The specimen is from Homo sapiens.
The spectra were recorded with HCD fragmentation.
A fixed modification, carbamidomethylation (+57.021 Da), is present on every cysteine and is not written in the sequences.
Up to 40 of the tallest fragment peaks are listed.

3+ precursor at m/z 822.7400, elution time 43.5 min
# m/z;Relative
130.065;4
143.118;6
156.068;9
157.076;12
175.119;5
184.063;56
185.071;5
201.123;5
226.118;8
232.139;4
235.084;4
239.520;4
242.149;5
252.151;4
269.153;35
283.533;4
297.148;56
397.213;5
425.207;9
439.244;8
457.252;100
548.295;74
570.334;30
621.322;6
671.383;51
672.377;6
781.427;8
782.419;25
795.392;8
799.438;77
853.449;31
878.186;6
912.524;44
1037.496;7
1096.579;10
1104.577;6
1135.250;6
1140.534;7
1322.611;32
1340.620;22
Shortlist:
* [Acetyl]-VTTLDGHGGQCVTWLQTLPQGR: good, 90%
Modified residues: acetylation on the N-terminus
Chemical formula: C106H168N32O34S
Calculated monoisotopic mass: 2465.2121 Da
Explained intensity: 46%
Protein's organism: Homo sapiens
Order not fixed by the main ion series: V1-W14, P19-Q20
Matched peaks: y1 = 175.119; int(VT) = 201.123; int(PQ) = 226.118; y2 = 232.139; int(LQ) = 242.149; y4-H2O = 439.244; y4 = 457.252; y5 = 570.334; y6 = 671.383; y7-H2O = 781.427; y7-NH3 = 782.419; y7 = 799.438; y8 = 912.524